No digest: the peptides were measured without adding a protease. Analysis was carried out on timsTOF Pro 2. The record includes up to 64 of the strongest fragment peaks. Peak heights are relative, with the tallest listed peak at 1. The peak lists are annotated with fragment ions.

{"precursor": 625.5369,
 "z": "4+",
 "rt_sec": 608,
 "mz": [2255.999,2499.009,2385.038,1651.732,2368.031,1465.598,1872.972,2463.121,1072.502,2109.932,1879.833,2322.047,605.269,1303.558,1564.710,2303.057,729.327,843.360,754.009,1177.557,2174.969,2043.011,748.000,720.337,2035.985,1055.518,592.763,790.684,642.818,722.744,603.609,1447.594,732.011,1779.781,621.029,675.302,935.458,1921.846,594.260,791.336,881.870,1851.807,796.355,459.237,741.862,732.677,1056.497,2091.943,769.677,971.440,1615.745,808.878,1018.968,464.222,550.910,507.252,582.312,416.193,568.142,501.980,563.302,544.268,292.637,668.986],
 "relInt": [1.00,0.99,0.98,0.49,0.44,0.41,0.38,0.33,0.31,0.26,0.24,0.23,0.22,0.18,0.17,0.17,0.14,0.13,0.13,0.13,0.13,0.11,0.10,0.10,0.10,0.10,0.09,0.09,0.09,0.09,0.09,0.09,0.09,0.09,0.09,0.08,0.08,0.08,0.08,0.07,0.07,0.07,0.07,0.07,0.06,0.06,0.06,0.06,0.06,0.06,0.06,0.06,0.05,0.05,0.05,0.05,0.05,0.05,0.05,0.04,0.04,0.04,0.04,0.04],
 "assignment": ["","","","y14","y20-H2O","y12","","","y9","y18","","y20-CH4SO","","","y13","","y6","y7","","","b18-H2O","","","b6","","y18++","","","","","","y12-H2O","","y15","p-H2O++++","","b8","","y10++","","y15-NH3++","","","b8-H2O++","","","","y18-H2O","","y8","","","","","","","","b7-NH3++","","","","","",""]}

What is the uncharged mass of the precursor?
The neutral mass is 2498.118 Da, from (m/z − 1.00728) × 4.

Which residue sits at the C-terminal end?
Serine, symbol S.

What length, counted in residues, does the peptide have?
Residue count: 21.

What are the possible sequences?
* IEM[Oxidation]TKTQSVYDDTKNHRESNS: 99%